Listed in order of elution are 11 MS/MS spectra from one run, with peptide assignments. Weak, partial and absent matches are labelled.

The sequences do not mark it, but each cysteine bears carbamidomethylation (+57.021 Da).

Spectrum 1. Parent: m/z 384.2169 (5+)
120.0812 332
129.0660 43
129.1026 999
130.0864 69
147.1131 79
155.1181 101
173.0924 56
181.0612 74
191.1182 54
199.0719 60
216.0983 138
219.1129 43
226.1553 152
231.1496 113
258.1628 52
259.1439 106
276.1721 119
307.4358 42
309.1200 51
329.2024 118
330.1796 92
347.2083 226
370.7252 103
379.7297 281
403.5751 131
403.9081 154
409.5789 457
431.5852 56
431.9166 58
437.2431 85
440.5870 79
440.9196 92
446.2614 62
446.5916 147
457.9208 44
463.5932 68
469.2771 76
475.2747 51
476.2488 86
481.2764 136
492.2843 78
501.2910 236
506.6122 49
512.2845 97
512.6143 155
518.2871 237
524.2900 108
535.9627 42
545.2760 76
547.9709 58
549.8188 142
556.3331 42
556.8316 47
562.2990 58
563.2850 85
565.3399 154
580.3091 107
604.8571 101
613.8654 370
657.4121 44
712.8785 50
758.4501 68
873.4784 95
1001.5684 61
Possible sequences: no confident match

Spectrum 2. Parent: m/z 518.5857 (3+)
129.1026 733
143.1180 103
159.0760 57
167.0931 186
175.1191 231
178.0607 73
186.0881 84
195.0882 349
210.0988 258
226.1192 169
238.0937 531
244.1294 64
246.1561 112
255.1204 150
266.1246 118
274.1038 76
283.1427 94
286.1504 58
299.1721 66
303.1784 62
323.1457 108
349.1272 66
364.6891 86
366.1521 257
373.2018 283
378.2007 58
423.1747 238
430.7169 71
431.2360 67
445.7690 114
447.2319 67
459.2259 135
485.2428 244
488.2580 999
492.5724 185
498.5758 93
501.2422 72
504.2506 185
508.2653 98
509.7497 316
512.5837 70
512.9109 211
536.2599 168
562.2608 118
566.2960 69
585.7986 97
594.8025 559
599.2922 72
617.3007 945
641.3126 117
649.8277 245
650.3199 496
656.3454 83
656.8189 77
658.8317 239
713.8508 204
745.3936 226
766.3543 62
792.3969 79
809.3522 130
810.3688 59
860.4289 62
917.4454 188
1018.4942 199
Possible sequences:
  (carb)-GHQGITGDKEGQQR	90%
Chemical formula: C61H100N24O24
Precursor error: +0.7 ppm
Fragment matches: [(175.1191, "y1+"), (303.1784, "y2+"), (431.2360, "y3+"), (488.2580, "y4+"), (617.3007, "y5+"), (745.3936, "y6+"), (373.2018, "y6++"), (860.4289, "y7+"), (430.7169, "y7++"), (917.4454, "y8+"), (459.2259, "y8++"), (1018.4942, "y9+"), (509.7497, "y9++"), (566.2960, "y10++"), (594.8025, "y11++"), (658.8317, "y12++"), (485.2428, "y13+++"), (238.0937, "b2+"), (366.1521, "b3+"), (423.1747, "b4+"), (536.2599, "b5+"), (809.3522, "b8+"), (562.2608, "b11++"), (286.1504, "y2-NH3+"), (599.2922, "y5-H2O+"), (364.6891, "y6-NH3++"), (585.7986, "y11-H2O++"), (649.8277, "y12-H2O++"), (650.3199, "y12-NH3++"), (349.1272, "b3-NH3+"), (210.0988, "a2+"), (508.2653, "a5+"), (512.5837, "p-H2O+++"), (512.9109, "p-NH3+++"), (159.0760, "int. TG"), (186.0881, "int. QG"), (244.1294, "int. DK"), (266.1246, "int. HQ"), (274.1038, "int. TGD"), (299.1721, "int. QGI"), (323.1457, "int. HQG")]

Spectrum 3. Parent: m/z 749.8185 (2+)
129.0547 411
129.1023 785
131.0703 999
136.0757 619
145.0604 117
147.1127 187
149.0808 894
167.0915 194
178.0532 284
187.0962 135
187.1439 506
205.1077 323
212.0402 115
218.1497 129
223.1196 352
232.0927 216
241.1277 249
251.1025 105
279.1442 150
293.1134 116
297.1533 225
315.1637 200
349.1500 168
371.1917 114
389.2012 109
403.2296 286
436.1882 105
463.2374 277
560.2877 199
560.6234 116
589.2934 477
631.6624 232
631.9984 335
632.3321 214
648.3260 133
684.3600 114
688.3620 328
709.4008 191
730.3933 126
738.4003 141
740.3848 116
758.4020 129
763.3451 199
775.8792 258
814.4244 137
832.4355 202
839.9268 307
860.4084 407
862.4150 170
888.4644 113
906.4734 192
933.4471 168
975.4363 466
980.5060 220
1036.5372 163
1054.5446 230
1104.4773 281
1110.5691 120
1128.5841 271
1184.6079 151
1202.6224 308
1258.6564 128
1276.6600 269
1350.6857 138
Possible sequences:
  SGSYEN(deam)GDVGEGQAK	99%
Chemical formula: C60H91N17O28
Precursor error: +0.3 ppm
Fragment matches: [(147.1127, "y1+"), (218.1497, "y2+"), (403.2296, "y4+"), (589.2934, "y6+"), (688.3620, "y7+"), (860.4084, "y9+"), (975.4363, "y10+"), (1104.4773, "y11+"), (145.0604, "b2+"), (232.0927, "b3+"), (129.1023, "y1-H2O+"), (136.0757, "imm. Y")]

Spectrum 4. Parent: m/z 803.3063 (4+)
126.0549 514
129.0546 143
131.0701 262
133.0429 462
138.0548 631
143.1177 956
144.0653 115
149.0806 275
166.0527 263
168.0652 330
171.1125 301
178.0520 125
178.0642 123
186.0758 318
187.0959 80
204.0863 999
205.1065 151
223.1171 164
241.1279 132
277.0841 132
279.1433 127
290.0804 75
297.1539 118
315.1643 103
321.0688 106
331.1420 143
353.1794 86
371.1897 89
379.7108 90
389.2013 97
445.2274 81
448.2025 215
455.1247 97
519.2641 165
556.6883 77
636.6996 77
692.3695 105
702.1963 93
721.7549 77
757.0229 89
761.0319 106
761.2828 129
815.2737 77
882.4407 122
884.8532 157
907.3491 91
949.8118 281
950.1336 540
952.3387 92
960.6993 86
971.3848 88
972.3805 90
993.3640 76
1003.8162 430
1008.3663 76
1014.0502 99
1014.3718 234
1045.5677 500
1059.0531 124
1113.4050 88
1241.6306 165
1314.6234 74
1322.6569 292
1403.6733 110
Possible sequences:
  AVCCEDHIHCCPAGFQCHTEKGTCEM(ox)	90%
Chemical formula: C126H192N40O45S7
Precursor error: -1.5 ppm
Termini: one end was not made by the enzyme
Fragment matches: [(166.0527, "y1+"), (455.1247, "y3+"), (971.3848, "y8+"), (884.8532, "y15++"), (1113.4050, "y18++"), (907.3491, "y22+++"), (960.6993, "y23+++"), (171.1125, "b2+"), (331.1420, "b3+"), (721.7549, "b11++"), (277.0841, "y2-H2O+"), (761.2828, "b12-H2O++"), (143.1177, "a2+"), (297.1539, "int. EKG-H2O"), (315.1643, "int. EKG"), (133.0429, "imm. C(cam)"), (972.3805, "y8+ 13C")]

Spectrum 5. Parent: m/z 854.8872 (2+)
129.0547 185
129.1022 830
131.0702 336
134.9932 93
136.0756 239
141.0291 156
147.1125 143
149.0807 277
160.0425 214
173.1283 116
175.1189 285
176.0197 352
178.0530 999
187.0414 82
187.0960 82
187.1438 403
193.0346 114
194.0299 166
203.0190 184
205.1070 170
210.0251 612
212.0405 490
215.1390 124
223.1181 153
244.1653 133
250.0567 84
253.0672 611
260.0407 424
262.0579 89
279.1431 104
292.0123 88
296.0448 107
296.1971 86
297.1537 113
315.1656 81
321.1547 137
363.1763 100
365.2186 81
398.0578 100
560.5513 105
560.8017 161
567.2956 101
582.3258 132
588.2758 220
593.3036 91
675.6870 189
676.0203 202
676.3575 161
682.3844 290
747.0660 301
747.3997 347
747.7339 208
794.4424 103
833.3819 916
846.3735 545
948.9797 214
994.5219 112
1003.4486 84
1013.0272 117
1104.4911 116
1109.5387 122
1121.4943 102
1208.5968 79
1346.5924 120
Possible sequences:
  (carb)-YRNQTSQAESYYR	25%
  none of these	75%
Fragment matches: [(175.1189, "y1+"), (588.2758, "y4+"), (1003.4486, "y8+"), (1104.4911, "y9+"), (1346.5924, "y11+"), (363.1763, "b2+"), (1121.4943, "b9+"), (321.1547, "y2-NH3+"), (846.3735, "p-NH3++"), (136.0756, "imm. Y")]

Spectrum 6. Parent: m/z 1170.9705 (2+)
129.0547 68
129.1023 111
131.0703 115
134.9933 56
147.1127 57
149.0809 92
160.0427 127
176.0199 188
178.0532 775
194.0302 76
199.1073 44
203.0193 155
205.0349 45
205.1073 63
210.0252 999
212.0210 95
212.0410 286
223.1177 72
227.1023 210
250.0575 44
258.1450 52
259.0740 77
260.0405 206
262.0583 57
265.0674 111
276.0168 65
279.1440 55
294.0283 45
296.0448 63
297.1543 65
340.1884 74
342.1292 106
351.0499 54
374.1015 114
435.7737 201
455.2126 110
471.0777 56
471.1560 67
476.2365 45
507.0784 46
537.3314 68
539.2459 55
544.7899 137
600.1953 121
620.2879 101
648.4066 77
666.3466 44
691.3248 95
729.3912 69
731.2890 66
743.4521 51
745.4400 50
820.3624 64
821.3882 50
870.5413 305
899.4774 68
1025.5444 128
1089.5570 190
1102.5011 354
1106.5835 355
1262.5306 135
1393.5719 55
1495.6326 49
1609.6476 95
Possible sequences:
  EM(ox)DPEIDTMCPGQEAGSAEEK as its M+1 isotope	90%
Chemical formula: C92H146N24O41S3
Fragment matches: [(147.1127, "y1+"), (476.2365, "y4+"), (620.2879, "y6+"), (691.3248, "y7+"), (820.3624, "y8+"), (1102.5011, "y11+"), (1262.5306, "y12+"), (1393.5719, "y13+"), (1609.6476, "y15+"), (731.2890, "b6+"), (129.1023, "y1-H2O+"), (258.1450, "y2-H2O+"), (259.0740, "b2-H2O+"), (374.1015, "b3-H2O+"), (471.1560, "b4-H2O+"), (600.1953, "b5-H2O+")]

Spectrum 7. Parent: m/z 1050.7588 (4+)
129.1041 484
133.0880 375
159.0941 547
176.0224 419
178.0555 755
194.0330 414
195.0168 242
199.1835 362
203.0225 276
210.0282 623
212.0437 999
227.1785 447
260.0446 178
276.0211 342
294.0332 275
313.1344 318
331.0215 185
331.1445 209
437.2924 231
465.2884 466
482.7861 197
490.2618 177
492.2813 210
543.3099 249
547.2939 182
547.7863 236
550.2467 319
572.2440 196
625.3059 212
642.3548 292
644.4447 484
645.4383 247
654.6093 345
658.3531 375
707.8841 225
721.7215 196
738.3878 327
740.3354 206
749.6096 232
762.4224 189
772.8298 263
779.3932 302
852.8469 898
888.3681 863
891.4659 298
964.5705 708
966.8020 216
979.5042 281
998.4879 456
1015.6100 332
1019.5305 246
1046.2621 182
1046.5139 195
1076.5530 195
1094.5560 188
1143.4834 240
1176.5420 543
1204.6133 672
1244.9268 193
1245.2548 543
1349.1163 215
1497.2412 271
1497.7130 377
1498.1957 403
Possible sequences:
  LLTHPAEEQGQPSLSEKPQVCQLCQEDDSLTKNTCR as its M+3 isotope	70%
  LLTHPAEEQGQPSLSEKPQVCQ(deam)LCQEDDSLTKNTCR as its M+2 isotope	5%
  LLTHPAEEQGQPSLSEKPQVCQLCQ(deam)EDDSLTKNTCR as its M+2 isotope	5%
  LLTHPAEEQGQPSLSEKPQ(deam)VCQLCQEDDSLTKNTCR as its M+2 isotope	5%
Deamidation and a 13C precursor both add about 1 Da.
Fragment matches, assuming the first: [(550.2467, "y4+"), (779.3932, "y6+"), (979.5042, "y8+"), (490.2618, "y8++"), (1176.5420, "y19++"), (1244.9268, "y32+++"), (227.1785, "b2+"), (465.2884, "b4+"), (762.4224, "b7+"), (891.4659, "b8+"), (1019.5305, "b9+"), (1076.5530, "b10+"), (1204.6133, "b11+"), (199.1835, "a2+"), (437.2924, "a4+"), (642.3548, "int. PSLSEK"), (1245.2548, "y32+++ 13C")]

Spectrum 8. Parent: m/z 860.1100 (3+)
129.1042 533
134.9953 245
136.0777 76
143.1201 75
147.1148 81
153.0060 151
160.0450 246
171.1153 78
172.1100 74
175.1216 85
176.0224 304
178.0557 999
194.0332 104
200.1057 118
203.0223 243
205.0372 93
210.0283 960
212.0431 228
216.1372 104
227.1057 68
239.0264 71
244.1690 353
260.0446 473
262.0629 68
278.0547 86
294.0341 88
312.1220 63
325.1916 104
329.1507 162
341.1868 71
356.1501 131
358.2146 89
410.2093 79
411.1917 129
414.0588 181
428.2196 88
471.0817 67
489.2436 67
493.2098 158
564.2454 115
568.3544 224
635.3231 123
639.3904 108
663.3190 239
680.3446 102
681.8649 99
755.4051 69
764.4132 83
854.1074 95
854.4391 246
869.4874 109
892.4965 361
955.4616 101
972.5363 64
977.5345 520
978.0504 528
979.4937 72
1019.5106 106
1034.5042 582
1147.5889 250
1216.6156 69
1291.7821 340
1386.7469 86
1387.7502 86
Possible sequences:
  QAEVLKAEMTDSKLGPAEVW(diox)TSR	85%
  none of these	15%
Chemical formula: C110H180N30O39S
Precursor error: +13.1 ppm
Fragment matches: [(175.1216, "y1+"), (680.3446, "y5+"), (489.2436, "y8++"), (1034.5042, "y9+"), (1147.5889, "y10+"), (681.8649, "y12++"), (955.4616, "y17++"), (1019.5106, "y18++"), (200.1057, "b2+"), (329.1507, "b3+"), (428.2196, "b4+"), (869.4874, "b8+"), (564.2454, "y4-NH3+"), (663.3190, "y5-NH3+"), (1216.6156, "y22-H2O++"), (312.1220, "b3-NH3+"), (410.2093, "b4-H2O+"), (411.1917, "b4-NH3+"), (172.1100, "a2+"), (854.1074, "p-H2O+++"), (854.4391, "p-NH3+++")]

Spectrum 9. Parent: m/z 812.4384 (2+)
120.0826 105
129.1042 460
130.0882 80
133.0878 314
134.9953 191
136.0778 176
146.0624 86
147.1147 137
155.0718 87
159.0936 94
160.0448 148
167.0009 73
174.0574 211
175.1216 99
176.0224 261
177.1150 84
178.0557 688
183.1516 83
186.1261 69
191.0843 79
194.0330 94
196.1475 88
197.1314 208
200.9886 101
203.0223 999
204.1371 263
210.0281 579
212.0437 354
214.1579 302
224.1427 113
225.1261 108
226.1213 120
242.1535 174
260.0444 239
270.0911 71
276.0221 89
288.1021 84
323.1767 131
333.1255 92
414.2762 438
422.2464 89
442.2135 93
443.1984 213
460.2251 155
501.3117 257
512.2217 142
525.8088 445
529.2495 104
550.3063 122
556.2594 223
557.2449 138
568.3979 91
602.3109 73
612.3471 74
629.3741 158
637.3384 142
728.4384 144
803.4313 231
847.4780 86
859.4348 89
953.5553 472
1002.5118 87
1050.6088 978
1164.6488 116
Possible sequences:
  QLW(diox)NPPQVQSPLGK	90%
Chemical formula: C73H114N20O22
Precursor error: +12.7 ppm
Fragment matches: [(147.1147, "y1+"), (204.1371, "y2+"), (414.2762, "y4+"), (501.3117, "y5+"), (629.3741, "y6+"), (728.4384, "y7+"), (953.5553, "y9+"), (1050.6088, "y10+"), (525.8088, "y10++"), (1164.6488, "y11+"), (242.1535, "b2+"), (460.2251, "b3+"), (129.1042, "y1-H2O+"), (130.0882, "y1-NH3+"), (186.1261, "y2-H2O+"), (612.3471, "y6-NH3+"), (224.1427, "b2-H2O+"), (225.1261, "b2-NH3+"), (442.2135, "b3-H2O+"), (443.1984, "b3-NH3+"), (556.2594, "b4-H2O+"), (557.2449, "b4-NH3+"), (214.1579, "a2+"), (803.4313, "p-H2O++"), (226.1213, "int. PQ"), (323.1767, "int. PPQ"), (333.1255, "int. W(diox)N"), (422.2464, "int. PPQV"), (550.3063, "int. PPQVQ"), (637.3384, "int. PPQVQS"), (159.0936, "imm. W")]

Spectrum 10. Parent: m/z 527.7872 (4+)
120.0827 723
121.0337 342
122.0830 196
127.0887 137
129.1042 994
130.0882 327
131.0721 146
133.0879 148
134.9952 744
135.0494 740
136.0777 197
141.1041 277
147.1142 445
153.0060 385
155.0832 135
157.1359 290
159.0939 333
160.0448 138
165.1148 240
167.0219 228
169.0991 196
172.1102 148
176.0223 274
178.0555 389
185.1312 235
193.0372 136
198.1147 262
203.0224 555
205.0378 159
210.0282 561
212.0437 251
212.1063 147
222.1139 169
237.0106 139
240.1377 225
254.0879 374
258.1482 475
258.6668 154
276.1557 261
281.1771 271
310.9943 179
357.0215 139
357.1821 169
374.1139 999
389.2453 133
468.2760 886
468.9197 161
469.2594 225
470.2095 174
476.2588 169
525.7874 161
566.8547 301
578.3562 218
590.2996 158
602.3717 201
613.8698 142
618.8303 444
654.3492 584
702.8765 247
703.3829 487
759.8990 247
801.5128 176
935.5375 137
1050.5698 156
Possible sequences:
  FKEALGGPAWDYRNIIEK as its M+1 isotope	99%
Chemical formula: C98H147N25O27
Fragment matches: [(147.1142, "y1+"), (276.1557, "y2+"), (389.2453, "y3+"), (935.5375, "y7+"), (468.2760, "y7++"), (1050.5698, "y8+"), (525.7874, "y8++"), (618.8303, "y9++"), (654.3492, "y10++"), (702.8765, "y11++"), (468.9197, "y11+++"), (759.8990, "y13++"), (476.2588, "b4+"), (703.3829, "b7+"), (129.1042, "y1-H2O+"), (130.0882, "y1-NH3+"), (258.1482, "y2-H2O+"), (212.1063, "int. GGP"), (470.2095, "int. PAWD"), (120.0827, "imm. F"), (136.0777, "imm. Y"), (159.0939, "imm. W")]

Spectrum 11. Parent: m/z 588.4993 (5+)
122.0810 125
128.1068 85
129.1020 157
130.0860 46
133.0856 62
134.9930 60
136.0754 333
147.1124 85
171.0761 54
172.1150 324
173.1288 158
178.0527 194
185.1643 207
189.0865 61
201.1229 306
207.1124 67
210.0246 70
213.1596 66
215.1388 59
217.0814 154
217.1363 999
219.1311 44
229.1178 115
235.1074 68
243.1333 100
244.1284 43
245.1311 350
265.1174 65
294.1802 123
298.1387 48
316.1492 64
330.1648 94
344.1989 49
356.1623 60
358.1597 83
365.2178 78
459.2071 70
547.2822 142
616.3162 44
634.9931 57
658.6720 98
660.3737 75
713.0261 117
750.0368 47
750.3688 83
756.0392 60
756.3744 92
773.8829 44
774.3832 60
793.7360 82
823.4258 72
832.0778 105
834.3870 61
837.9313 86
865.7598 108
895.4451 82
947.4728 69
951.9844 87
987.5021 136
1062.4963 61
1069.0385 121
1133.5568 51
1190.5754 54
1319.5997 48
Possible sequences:
  MLVTDLEYALDKKVEQDLW(diox)NHAFK	90%
Chemical formula: C133H204N32O41S
Precursor error: +0.6 ppm
Fragment matches: [(147.1124, "y1+"), (294.1802, "y2+"), (365.2178, "y3+"), (616.3162, "y5+"), (834.3870, "y6+"), (947.4728, "y7+"), (1062.4963, "y8+"), (1319.5997, "y10+"), (773.8829, "y12++"), (837.9313, "y13++"), (895.4451, "y14++"), (951.9844, "y15++"), (634.9931, "y15+++"), (987.5021, "y16++"), (658.6720, "y16+++"), (1069.0385, "y17++"), (713.0261, "y17+++"), (1133.5568, "y18++"), (756.0392, "y18+++"), (793.7360, "y19+++"), (832.0778, "y20+++"), (865.7598, "y21+++"), (245.1311, "b2+"), (344.1989, "b3+"), (129.1020, "y1-H2O+"), (130.0860, "y1-NH3+"), (217.1363, "a2+"), (173.1288, "int. VT-CO"), (185.1643, "int. LV-CO"), (189.0865, "int. TD-CO"), (201.1229, "int. VT"), (207.1124, "int. YA-CO"), (213.1596, "int. LV"), (215.1388, "int. LE-CO"), (217.0814, "int. TD"), (229.1178, "int. DL"), (235.1074, "int. YA"), (243.1333, "int. LE"), (244.1284, "int. DK"), (298.1387, "int. VTD-H2O"), (316.1492, "int. VTD"), (330.1648, "int. TDL"), (358.1597, "int. DLE"), (459.2071, "int. TDLE"), (136.0754, "imm. Y"), (756.3744, "y18+++ 13C"), (774.3832, "y12++ 13C")]

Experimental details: Biological source: Mus musculus. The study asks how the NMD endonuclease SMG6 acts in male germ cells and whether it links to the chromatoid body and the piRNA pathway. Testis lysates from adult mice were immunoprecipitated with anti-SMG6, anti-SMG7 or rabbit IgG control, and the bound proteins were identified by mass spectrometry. Recorded for this sample: material: testis lysate; treatment: immunoprecipitation with anti-SMG7. Peptides were generated by digestion with trypsin. Instrument and fragmentation method: LTQ Orbitrap Elite, HCD.